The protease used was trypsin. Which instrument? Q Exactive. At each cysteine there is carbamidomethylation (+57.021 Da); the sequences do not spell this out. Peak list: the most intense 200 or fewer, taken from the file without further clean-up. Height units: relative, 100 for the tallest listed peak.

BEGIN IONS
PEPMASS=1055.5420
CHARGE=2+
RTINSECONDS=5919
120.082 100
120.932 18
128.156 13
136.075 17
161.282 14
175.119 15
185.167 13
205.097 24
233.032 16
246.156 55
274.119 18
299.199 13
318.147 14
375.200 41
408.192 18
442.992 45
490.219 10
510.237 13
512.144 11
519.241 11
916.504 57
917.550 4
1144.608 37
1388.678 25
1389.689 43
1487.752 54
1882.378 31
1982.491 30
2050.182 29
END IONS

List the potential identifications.
- GFSFAIVDEIDSILIDEAR (prob. 99%)

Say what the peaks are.
y1 at 175.119 | y2 at 246.156 | y3 at 375.200 | y4 at 490.219 | y8 at 916.504 | y10 at 1144.608 | y12 at 1388.678 | y13 at 1487.752 | b2 at 205.097 | b5 at 510.237 | b3-H2O at 274.119 | immonium F at 120.082

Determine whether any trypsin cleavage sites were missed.
There are none.

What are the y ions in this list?
y1, y2, y3, y4, y8, y10, y12 and y13.

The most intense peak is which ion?
The identity of the m/z 120.082 peak is immonium F: the immonium ion of phenylalanine.